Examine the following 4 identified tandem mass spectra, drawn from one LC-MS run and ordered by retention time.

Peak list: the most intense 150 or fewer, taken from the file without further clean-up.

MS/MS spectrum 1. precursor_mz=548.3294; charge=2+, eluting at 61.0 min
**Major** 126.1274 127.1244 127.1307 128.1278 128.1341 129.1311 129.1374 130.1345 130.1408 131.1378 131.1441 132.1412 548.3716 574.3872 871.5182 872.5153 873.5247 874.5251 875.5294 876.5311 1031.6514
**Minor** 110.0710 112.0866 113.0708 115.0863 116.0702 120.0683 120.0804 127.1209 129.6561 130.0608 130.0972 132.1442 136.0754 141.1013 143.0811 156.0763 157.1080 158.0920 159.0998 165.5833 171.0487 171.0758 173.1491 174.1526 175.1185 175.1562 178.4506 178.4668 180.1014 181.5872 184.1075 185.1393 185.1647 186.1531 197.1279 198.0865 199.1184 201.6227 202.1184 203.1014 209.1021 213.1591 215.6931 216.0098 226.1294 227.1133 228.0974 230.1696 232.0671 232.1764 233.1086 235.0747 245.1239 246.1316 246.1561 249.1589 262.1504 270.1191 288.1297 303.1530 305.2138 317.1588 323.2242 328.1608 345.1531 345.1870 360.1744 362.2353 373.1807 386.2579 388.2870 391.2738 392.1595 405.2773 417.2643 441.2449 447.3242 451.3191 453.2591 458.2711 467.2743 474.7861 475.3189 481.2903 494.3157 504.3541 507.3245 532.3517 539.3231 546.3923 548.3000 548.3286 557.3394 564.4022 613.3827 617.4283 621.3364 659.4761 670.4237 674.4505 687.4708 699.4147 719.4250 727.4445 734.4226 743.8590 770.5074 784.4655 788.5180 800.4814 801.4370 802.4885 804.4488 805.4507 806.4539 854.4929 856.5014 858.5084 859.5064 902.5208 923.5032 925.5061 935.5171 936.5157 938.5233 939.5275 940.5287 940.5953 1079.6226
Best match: [TMTpro]-GLVLM[Oxidation]SR
P(correct): 99%
Labelled peaks:
R-NH3 immonium	112.09
tag reporter	126.13
tag reporter	127.12
tag reporter	127.12
tag reporter	127.13
tag reporter	128.13
tag reporter	128.13
tag reporter	129.13
tag reporter	129.14
tag reporter	130.13
tag reporter	130.14
tag reporter	131.14
tag reporter	131.14
tag reporter	132.14
tag reporter	132.14
y1-H2O	157.11
y1-NH3	158.09
y1	175.12
y2-NH3	245.12
y2	262.15
tag ion	305.21
y3-CH4SO	345.19
b1	362.24
y3-NH3	392.16
a2	447.32
y4-CH4SO	458.27
b2	475.32
parent-H2O^2+	539.32
a3	546.39
parent^2+	548.33
y5-CH4SO	557.34
b3	574.39
y5	621.34
a4	659.48
y6-CH4SO	670.42
b4	687.47
y6	734.42
b5-CH4SO	770.51

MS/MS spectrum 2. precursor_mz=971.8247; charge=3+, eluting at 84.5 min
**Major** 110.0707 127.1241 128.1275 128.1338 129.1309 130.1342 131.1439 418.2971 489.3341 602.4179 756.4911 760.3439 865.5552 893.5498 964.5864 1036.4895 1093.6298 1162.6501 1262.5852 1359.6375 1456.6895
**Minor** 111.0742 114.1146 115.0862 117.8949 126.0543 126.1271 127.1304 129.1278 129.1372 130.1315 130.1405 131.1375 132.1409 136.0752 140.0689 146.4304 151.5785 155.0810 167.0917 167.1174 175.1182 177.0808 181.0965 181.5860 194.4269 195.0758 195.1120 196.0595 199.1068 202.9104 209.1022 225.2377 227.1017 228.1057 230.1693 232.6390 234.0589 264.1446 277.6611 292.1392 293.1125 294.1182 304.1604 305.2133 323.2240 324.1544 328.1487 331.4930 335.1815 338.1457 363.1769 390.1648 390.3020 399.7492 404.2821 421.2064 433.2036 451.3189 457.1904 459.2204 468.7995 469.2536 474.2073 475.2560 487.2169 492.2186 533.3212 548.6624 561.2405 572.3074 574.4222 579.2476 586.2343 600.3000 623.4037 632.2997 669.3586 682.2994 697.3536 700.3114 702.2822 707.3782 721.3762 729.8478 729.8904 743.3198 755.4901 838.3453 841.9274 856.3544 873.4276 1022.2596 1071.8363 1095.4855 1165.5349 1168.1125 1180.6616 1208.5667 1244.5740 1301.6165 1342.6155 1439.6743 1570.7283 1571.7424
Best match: [TMTpro]-LALPGHAESYNPPPEYLPTEEER
P(correct): 99%
Labelled peaks:
H immonium	110.07
H immonium isotope	111.07
tag reporter	126.13
tag reporter	127.12
tag reporter	127.13
tag reporter	128.13
tag reporter	128.13
tag reporter	129.13
tag reporter	129.13
tag reporter	129.14
tag reporter	130.13
tag reporter	130.13
tag reporter	130.14
tag reporter	131.14
tag reporter	131.14
tag reporter	132.14
Y immonium	136.08
int PG	155.08
int PP-CO	167.12
y1	175.12
int PT-H2O	181.10
int PP	195.11
int PT	199.11
int HA	209.10
int PE	227.10
int PE isotope	228.11
int PGH	292.14
int EY	293.11
y2	304.16
tag ion	305.21
int PPE	324.15
int PTE	328.15
int HAE	338.15
int PGHA	363.18
int PEY	390.16
a1	390.30
b1	418.30
int PPPE	421.21
y3	433.20
int PTEE	457.19
int YLPT	475.26
int PPEY	487.22
b2	489.33
int PGHAE	492.22
a3	574.42
int PGHAES	579.25
int PTEEE	586.23
int PPEYL	600.30
b3	602.42
int PPPEYL	697.35
y6-NH3	743.32
b5	756.49
y6	760.34
a6	865.56
y7	873.43
b6	893.55
b7	964.59
y8	1036.49
b8	1093.63
b9-H2O	1162.65
y9	1165.53
b9	1180.66
y10-H2O	1244.57
y10	1262.59
y11-NH3	1342.62
y11	1359.64
y12-NH3	1439.67
y12	1456.69
y13	1570.73
y13 isotope	1571.74

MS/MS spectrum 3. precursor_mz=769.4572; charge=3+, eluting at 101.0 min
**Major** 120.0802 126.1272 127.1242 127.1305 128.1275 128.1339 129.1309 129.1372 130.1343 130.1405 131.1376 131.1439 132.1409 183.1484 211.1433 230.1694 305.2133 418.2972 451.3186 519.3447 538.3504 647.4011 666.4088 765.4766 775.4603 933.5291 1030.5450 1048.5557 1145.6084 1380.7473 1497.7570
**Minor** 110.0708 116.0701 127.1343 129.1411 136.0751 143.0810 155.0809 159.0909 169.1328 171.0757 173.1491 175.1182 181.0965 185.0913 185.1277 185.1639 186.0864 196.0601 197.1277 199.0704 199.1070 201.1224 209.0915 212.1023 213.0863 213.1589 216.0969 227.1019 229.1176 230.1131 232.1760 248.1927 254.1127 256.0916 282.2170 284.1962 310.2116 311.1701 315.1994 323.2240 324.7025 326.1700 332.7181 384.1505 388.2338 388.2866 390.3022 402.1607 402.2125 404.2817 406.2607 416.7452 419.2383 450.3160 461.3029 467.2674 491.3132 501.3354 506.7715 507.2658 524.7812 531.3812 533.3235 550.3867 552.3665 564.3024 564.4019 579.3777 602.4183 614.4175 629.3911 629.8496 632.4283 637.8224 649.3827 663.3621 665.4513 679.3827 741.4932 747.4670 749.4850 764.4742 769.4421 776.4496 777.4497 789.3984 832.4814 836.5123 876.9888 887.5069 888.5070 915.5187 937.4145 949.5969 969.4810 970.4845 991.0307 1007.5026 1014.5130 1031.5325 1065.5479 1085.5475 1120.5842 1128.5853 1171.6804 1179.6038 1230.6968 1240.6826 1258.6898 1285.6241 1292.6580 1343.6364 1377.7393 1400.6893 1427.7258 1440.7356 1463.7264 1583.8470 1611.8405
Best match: [TMTpro]-ITQQGTDPLVLAVQSK[TMTpro]
P(correct): 99%
Labelled peaks:
tag reporter	126.13
tag reporter	127.12
tag reporter	127.13
tag reporter	127.13
tag reporter	128.13
tag reporter	128.13
tag reporter	129.13
tag reporter	129.14
tag reporter	129.14
tag reporter	130.13
tag reporter	130.14
tag reporter	131.14
tag reporter	131.14
tag reporter	132.14
int PL-CO	183.15
int DP-CO	185.09
int LA	185.13
int LV-CO	185.16
int QG	186.09
int PL	211.14
int TQ-H2O	212.10
int DP	213.09
int LV	213.16
int QS	216.10
int TQ	230.11
int VLA	284.20
tag ion	305.21
int PLV	310.21
y3-H2O^2+	324.70
int DPL	326.17
a1	390.30
int QGTD	402.16
b1	418.30
y1	451.32
b2-H2O	501.34
b2	519.34
y2	538.35
b3-H2O	629.39
b3	647.40
y3-NH3	649.38
y3	666.41
y4-H2O	747.47
y4	765.48
b4	775.46
b5	832.48
y5	836.51
b6-H2O	915.52
b6	933.53
y6	949.60
b7-H2O	1030.55
b7-NH3	1031.53
b7	1048.56
b8-NH3	1128.59
b8	1145.61
a9	1230.70
b9-H2O	1240.68
b9	1258.69

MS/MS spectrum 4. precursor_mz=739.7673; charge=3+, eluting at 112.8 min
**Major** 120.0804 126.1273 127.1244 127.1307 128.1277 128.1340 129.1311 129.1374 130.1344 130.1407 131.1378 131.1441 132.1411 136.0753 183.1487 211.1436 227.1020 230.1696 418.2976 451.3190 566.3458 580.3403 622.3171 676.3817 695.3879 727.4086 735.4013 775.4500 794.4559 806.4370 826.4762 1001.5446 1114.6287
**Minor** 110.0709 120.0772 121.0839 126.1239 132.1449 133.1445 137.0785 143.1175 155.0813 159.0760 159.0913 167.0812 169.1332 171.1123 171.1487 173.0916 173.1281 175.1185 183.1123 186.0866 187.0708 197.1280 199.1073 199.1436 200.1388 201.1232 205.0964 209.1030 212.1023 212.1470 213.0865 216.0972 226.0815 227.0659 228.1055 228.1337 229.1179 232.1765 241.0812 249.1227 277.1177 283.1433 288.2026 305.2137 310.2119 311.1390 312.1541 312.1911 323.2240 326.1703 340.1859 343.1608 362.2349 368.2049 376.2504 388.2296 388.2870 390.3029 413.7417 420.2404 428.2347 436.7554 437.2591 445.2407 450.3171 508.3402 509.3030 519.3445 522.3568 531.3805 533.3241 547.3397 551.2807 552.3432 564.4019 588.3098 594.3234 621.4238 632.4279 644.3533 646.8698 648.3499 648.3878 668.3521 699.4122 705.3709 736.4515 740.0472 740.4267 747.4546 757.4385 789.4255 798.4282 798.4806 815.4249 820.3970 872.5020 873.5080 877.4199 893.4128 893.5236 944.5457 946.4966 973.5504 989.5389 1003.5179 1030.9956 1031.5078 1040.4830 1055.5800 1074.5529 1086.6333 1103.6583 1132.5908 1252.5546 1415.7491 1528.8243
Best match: [TMTpro]-IEEVPELPLVVEDK[TMTpro]
P(correct): 99%
Labelled peaks:
tag reporter	126.12
tag reporter	126.13
tag reporter	127.12
tag reporter	127.13
tag reporter	128.13
tag reporter	128.13
tag reporter	129.13
tag reporter	129.14
tag reporter	130.13
tag reporter	130.14
tag reporter	131.14
tag reporter	131.14
tag reporter	132.14
tag reporter	132.14
tag reporter	133.14
tag ion	305.21
int PLV	310.21
int EVP	326.17
int PEL	340.19
a1	390.30
b1	418.30
y1	451.32
a2	519.34
b2	547.34
y2	566.35
a3	648.39
b3	676.38
y3	695.39
a4	747.45
b4-H2O	757.44
b4	775.45
y4	794.46
b5	872.50
y5	893.52
a6	973.55
b6	1001.54
y7-NH3	1086.63
y7	1103.66
b7	1114.63

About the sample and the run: Sampled organism(s): Mus musculus. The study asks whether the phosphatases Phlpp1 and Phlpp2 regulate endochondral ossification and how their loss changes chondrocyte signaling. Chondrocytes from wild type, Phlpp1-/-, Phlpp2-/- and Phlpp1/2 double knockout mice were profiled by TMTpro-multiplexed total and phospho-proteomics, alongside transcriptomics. Experimental condition: material: chondrocytes; extract: total protein (unenriched); fraction: 11. Digestion protease: trypsin. MS used: Orbitrap Fusion Lumos.